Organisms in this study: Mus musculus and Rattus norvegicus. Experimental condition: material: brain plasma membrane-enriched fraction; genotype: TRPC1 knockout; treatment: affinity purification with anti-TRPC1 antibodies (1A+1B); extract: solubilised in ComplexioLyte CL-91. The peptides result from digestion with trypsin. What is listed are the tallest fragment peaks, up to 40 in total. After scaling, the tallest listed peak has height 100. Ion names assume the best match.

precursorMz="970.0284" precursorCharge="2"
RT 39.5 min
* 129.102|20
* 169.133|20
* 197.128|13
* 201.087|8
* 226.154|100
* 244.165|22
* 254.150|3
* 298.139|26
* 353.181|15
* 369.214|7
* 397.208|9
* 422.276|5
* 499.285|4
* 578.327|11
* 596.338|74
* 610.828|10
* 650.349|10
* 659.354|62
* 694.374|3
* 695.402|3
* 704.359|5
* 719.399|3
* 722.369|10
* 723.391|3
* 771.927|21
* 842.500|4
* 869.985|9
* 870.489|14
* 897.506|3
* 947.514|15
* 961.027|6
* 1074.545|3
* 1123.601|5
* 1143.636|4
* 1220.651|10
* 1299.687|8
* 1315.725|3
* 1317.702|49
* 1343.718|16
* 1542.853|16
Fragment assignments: 244.165 is y2 +PK | 499.285 is y5 +PGT | 596.338 is y6 +P | 695.402 is y7 +V | 897.506 is y9 +TT | 1123.601 is y11 +PE | 1220.651 is y12 +P | 610.828 is y12++ | 1317.702 is y13 +P | 659.354 is y13++ | 1542.853 is y15 +PK | 771.927 is y15++ | 869.985 is y17++ +PV | 201.087 is b2 +AE | 298.139 is b3 +P | 397.208 is b4 +V | 719.399 is b7 +PKP | 1343.718 is b13 | 129.102 is y1-H2O | 226.154 is y2-H2O | 578.327 is y6-H2O | 1299.687 is y13-H2O | 650.349 is y13-H2O++ | 369.214 is a4 | 1315.725 is a13 | 961.027 is precursor-H2O++ | 169.133 is internal-PV-CO | 197.128 is internal-PV | 353.181 is internal-PPGT | 422.276 is internal-PVPK | 870.489 is y17++ iso1
Proposed peptides: {"AEPVPKPPPETTVPPGTPK": "confident, 99%"}
Cleavages seen: 11 of 18 | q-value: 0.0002 | Protein: Protein bassoon (Bsn, O88737) | Location: 629-647 | Taxon: Mus musculus | Precursor neutral mass: 1938.042 Da | Order taken from the database: A1-E2, P5-K6, P9-E10, P15-T17, P18-K19